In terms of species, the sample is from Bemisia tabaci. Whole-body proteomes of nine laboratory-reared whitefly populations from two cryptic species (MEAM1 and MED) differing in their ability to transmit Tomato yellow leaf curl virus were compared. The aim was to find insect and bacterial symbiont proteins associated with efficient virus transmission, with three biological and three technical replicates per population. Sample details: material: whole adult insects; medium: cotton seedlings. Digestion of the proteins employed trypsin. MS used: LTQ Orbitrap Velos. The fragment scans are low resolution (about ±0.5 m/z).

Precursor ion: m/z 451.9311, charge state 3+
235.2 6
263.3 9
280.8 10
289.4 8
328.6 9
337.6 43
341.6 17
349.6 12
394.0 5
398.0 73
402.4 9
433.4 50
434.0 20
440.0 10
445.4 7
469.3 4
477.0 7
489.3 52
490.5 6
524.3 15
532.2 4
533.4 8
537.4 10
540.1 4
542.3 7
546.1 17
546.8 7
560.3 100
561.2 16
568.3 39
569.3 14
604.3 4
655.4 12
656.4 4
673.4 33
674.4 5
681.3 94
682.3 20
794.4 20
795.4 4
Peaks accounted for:
* 235.2 = a(2)
* 280.8 = y(6)^2
* 337.6 = y(7)^2
* 341.6 = b(6)^2
* 394.0 = y(8)^2
* 398.0 = b(7)^2
* 433.4 = b(8)^2
* 477.0 = b(9)^2
* 489.3 = y(5)
* 490.5 = y(5)+i
* 524.3 = b(10)-H2O^2
* 533.4 = b(10)^2
* 537.4 = y(11)-H2O^2
* 542.3 = y(6)-H2O
* 546.8 = y(11)^2
* 560.3 = y(6)
* 561.2 = y(6)+i
* 568.3 = b(5)
* 569.3 = b(5)+i
* 604.3 = b(12)^2
* 655.4 = y(7)-H2O
* 673.4 = y(7)
* 674.4 = y(7)+i
* 681.3 = b(6)
* 682.3 = b(6)+i
* 794.4 = b(7)
* 795.4 = b(7)+i
What it could be:
#1 YVAAYLLASLAAK [99%]
Monoisotopic mass: 1352.7704 Da
Mass error: +0.8 ppm
Share of listed intensity explained: 85%
Bonds covered: 8 of 12
From protein: Large ribosomal subunit protein P2 (BEMITA_LOCUS4854, A0A9P0EZK1)
Observed mass: 1352.771 Da